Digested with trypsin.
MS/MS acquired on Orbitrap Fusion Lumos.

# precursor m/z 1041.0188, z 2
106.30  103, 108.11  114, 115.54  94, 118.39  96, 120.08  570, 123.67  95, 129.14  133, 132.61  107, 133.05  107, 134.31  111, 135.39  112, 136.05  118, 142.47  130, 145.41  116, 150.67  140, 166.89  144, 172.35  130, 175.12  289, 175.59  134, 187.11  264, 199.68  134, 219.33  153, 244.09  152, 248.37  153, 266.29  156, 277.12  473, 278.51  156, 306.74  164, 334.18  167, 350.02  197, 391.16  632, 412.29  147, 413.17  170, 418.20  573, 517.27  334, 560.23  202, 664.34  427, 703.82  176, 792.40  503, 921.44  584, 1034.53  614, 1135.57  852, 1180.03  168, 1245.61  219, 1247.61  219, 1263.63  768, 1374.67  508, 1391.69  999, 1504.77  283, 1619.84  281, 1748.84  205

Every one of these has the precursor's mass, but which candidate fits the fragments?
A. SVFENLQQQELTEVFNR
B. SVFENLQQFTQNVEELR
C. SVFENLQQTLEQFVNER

C, which is SVFENLQQTLEQFVNER. Tally of matched b and y ions: 8 for A, 7 for B and 13 for C.

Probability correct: 99%
Identified fragments:
m/z 175.12: y1
m/z 418.20: y3
m/z 517.27: y4
m/z 664.34: y5
m/z 792.40: y6
m/z 921.44: y7
m/z 1034.53: y8
m/z 1135.57: y9
m/z 1263.63: y10
m/z 1391.69: y11
m/z 1504.77: y12
m/z 187.11: b2
m/z 334.18: b3
m/z 1245.61: y10-H2O
m/z 1374.67: y11-NH3
m/z 560.23: b5-NH3
m/z 244.09: int(EN)
m/z 277.12: int(FE)
m/z 391.16: int(FEN)
m/z 120.08: Imm-F